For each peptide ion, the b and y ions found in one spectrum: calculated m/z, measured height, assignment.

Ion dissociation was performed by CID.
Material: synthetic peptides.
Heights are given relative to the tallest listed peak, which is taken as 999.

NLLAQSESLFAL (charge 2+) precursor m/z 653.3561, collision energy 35
203.139	79	y2
228.134	53	b2
341.218	131	b3
350.207	131	y3
412.255	105	b4
463.292	105	y4
540.314	999	b5
550.324	316	y5
627.346	184	b6
679.366	105	y6
756.389	263	b7
766.398	578	y7
843.421	289	b8
894.457	158	y8
956.505	237	b9
965.494	79	y9
1078.578	184	y10
1103.573	368	b10
1174.610	158	b11
1191.662	26	y11

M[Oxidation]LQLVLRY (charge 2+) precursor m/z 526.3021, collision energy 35
182.081	400	y1
261.127	170	b2
338.182	310	y2
389.185	250	b3
396.242	20	y6(2+)
435.765	949	b7(2+)
451.266	430	y3
502.269	170	b4
550.335	240	y4
601.338	220	b5
663.419	360	y5
714.422	150	b6
791.477	410	y6
870.523	999	b7
904.561	20	y7

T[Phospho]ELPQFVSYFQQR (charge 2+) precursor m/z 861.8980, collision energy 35
303.178	30	y2
311.064	20	b2
424.148	160	b3
431.236	70	y3
578.305	140	y4
650.328	999	y10(2+)
706.870	200	y11(2+)
741.368	110	y5
796.328	60	b6
828.400	539	y6
895.396	140	b7
927.468	120	y7
1074.537	70	y8
1145.491	20	b9
1292.560	10	b10
1299.648	450	y10
1420.618	10	b11

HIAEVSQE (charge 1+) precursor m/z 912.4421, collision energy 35
276.119	20	y2
322.187	50	b3
363.151	60	y3
451.230	410	b4
462.219	50	y4
550.298	999	b5
591.262	50	y5
637.330	350	b6
662.299	250	y6
765.389	829	b7
775.383	70	y7

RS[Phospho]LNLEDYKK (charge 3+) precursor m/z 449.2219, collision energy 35
147.113	50	y1
219.639	60	y3(2+)
276.121	10	b4(2+)
277.153	30	y4(2+)
324.107	20	b2
332.663	70	b5(2+)
341.674	20	y5(2+)
398.216	100	y6(2+)
437.191	70	b3
438.271	50	y3
454.697	40	b7(2+)
511.779	40	y8(2+)
536.229	160	b8(2+)
551.234	280	b4
553.298	310	y4
600.276	30	b9(2+)
664.318	270	b5
682.341	999	y5
793.360	20	b6
795.425	30	y6
908.387	30	b7
909.468	10	y7

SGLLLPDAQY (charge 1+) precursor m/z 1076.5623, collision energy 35
371.229	20	b4
381.177	10	y3
484.313	60	b5
581.366	20	b6
593.257	999	y5
696.393	10	b7
706.341	210	y6
767.430	160	b8
819.425	40	y7
895.488	420	b9
932.509	20	y8